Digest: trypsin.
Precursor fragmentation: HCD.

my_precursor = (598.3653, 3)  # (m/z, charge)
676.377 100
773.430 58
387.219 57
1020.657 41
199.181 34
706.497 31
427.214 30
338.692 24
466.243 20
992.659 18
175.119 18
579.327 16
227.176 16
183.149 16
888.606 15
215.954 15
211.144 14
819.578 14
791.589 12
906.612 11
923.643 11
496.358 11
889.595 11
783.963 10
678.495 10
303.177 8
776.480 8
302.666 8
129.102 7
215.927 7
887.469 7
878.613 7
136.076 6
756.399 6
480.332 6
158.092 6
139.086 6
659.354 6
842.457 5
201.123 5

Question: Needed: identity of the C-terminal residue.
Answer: Arginine, written R.

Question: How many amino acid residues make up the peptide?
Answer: It contains 16 residues.

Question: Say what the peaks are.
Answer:
- immonium Y, 136.076
- y1-17, 158.092
- y1, 175.119
- internal PI-28, 183.149
- a2, 199.181
- internal IS, 201.123
- internal PI, 211.144
- b2, 227.176
- y3, 303.177
- y6^2, 338.692
- y7^2, 387.219
- y4, 466.243
- internal LIRP, 480.332
- b4, 496.358
- y5, 579.327
- y6-17, 659.354
- y6, 676.377
- b6, 706.497
- y7-17, 756.399
- y7, 773.430
- y14^2, 783.963
- a7, 791.589
- b7, 819.578
- a8, 878.613
- y8, 887.469
- b8-18, 888.606
- b8-17, 889.595
- b8, 906.612
- a9, 992.659
- b9, 1020.657

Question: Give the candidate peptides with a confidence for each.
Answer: ILIRPIISNPPLYGAR
Probability correct: 99%

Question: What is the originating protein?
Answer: Aspartate aminotransferase, mitochondrial (EmuJ_001134100, A0A068YN78), residues 301 to 316.

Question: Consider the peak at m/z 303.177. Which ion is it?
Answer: That peak, m/z 303.177, is y3: the last 3 residues (GAR), charge 1+.